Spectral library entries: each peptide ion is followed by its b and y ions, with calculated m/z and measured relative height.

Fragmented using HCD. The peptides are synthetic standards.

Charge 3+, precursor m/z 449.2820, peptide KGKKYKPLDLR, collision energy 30
175.119 80 y1
186.124 110 b2
288.203 999 y2
303.192 20 b5++
307.187 689 y5++
314.219 120 b3
367.240 240 b6++
371.235 40 y6++
403.230 180 y3
415.766 40 b7++
442.314 70 b4
452.766 20 y7++
472.308 50 b8++
516.314 180 y4
516.814 70 y8++
529.821 220 b9++
580.861 30 y9++
605.377 210 b5
609.372 320 y10++
613.367 839 y5
733.472 140 b6
741.462 60 y6
904.525 70 y7

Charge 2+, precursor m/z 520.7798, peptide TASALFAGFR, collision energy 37
173.092 569 b2
175.119 170 y1
260.124 140 b3
299.161 10 y5++
322.187 30 y2
331.161 50 b4
379.209 190 y3
444.245 20 b5
450.246 440 y4
597.314 939 y5
710.398 519 y6
781.436 300 y7
868.468 999 y8
939.505 70 y9

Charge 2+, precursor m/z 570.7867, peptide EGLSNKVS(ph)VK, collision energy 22
147.113 959 y1
187.071 390 b2
246.181 729 y2
300.155 370 b3
413.180 879 y3
421.213 290 y7++
477.755 440 y8++
506.265 779 y9++
512.248 509 y4
728.394 559 b7
754.386 310 y6
841.418 999 y7
895.392 190 b8
994.461 320 b9

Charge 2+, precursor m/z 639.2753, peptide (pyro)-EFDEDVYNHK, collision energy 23
147.113 140 y1
259.108 170 b2
284.172 260 y2
330.677 20 y5++
374.135 460 b3
388.190 90 y6++
398.215 380 y3
452.712 450 y7++
503.177 220 b4
510.225 430 y8++
561.278 999 y4
583.759 30 y9++
618.204 749 b5
660.346 539 y5
717.273 240 b6
775.373 500 y6
880.336 30 b7
904.416 90 y7
1019.443 50 y8
1131.438 70 b9

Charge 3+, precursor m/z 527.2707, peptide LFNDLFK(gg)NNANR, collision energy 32
175.119 170 y1
261.160 250 b2
289.162 160 y2
360.199 280 y3
375.203 40 b3
415.715 160 y6++
474.242 380 y4
489.249 240 y7++
490.230 220 b4
545.791 70 y8++
588.285 999 y5
603.314 230 b5
660.326 140 y10++
733.860 110 y11++
750.382 20 b6
830.423 599 y6
977.491 549 y7
1090.575 110 y8
1205.602 70 y9

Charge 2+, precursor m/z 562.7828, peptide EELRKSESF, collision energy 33
166.086 999 y1
253.118 739 y2
259.092 160 b2
372.206 40 b6++
433.740 280 y7++
436.727 120 b7++
480.243 370 b8++
498.261 110 y8++
528.278 80 b4
597.288 80 y5
656.373 190 b5
743.405 110 b6
753.389 90 y6
866.473 190 y7
872.447 270 b7
959.479 80 b8
995.516 40 y8

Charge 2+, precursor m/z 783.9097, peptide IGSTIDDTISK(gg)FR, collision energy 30
171.113 90 b2
175.119 70 y1
258.145 50 b3
322.187 110 y2
359.193 130 b4
472.277 30 b5
548.275 10 y8++
564.325 90 y3
587.304 30 b6
604.817 20 y9++
651.357 430 y4
655.341 30 y10++
698.857 30 y11++
702.330 20 b7
727.368 60 y12++
764.441 220 y5
803.378 10 b8
865.489 290 y6
980.516 340 y7
1095.543 999 y8
1208.627 270 y9
1309.675 60 y10
1396.707 40 y11
1453.728 60 y12

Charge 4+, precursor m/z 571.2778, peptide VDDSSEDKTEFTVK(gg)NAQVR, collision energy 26
175.119 90 y1
215.103 380 b2
274.187 70 y2
330.130 70 b3
402.246 150 y3
415.236 220 y6++
417.162 40 b4
464.770 160 y7++
473.283 210 y4
515.294 120 y8++
550.625 30 y13+++
553.728 40 b10++
565.928 80 b14+++
587.326 529 y5
588.828 120 y9++
622.650 70 y15+++
627.262 20 b11++
651.661 180 y16+++
677.786 60 b12++
690.003 639 y17+++
703.873 20 y11++
728.345 999 y18+++
825.434 50 y13++
829.464 270 y6
889.955 40 y14++
928.532 60 y7
933.471 70 y15++
976.987 30 y16++
1029.580 40 y8
1106.448 50 b10
1253.517 20 b11
1354.564 60 b12

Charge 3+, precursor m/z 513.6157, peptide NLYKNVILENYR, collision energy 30
175.119 40 y1
338.182 30 y2
347.680 30 y5++
366.706 30 b6++
452.225 140 y3
519.293 30 b4
581.268 380 y4
633.336 50 b5
694.352 999 y5
732.404 360 b6
807.436 120 y6
845.488 70 b7
906.504 10 y7
1020.547 10 y8

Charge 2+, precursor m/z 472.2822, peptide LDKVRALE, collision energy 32
148.060 240 y1
229.118 180 b2
261.145 50 y2
306.695 30 b5++
342.214 90 b6++
357.213 20 b3
358.227 519 y6++
398.756 90 b7++
415.740 509 y7++
456.282 40 b4
488.283 300 y4
587.351 909 y5
612.383 50 b5
683.420 260 b6
715.446 899 y6
796.504 100 b7
830.473 999 y7